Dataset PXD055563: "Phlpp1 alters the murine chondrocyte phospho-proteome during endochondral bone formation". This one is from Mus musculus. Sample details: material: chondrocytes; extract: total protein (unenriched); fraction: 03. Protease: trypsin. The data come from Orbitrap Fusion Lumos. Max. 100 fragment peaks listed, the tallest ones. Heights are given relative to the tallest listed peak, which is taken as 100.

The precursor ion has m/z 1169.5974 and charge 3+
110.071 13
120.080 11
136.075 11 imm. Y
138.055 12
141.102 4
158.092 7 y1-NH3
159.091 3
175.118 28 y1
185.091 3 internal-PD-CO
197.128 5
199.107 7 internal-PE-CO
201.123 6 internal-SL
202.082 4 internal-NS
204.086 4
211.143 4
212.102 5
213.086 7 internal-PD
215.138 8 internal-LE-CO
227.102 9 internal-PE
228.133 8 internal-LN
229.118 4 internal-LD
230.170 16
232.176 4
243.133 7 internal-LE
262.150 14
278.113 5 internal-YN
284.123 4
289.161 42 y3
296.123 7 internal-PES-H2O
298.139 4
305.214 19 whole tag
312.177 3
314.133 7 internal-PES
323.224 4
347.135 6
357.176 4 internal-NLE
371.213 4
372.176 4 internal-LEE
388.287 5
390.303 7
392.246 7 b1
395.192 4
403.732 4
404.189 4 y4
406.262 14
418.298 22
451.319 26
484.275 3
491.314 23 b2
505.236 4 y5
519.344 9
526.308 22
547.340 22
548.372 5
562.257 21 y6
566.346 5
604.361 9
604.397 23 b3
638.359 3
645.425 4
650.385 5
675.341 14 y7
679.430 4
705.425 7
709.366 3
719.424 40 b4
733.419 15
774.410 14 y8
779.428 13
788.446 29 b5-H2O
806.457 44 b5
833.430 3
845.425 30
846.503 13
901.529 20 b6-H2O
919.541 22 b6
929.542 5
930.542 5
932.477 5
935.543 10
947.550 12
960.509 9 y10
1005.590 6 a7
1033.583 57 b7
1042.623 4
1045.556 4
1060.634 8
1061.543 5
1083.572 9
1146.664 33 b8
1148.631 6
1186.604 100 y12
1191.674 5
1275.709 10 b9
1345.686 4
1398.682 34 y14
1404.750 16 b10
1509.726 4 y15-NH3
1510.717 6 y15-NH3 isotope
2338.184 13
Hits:
1. [+304.2071]-SVLDSLNLEEIYNSVQPDPESVVLGTDGGR | 99%
Mods: a TMTpro tag on the N-terminus | Calculated monoisotopic mass: 3505.7749 Da | Explained intensity: 61% | Cleavages seen: 20 of 29 | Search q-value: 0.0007 | Source protein: SEC23-interacting protein (Sec23ip, Q6NZC7) | Location: 285-314 | Species: Mus musculus | Residues the ladder does not order: I11-Q16, P17-D18, P19-E20, S21-V22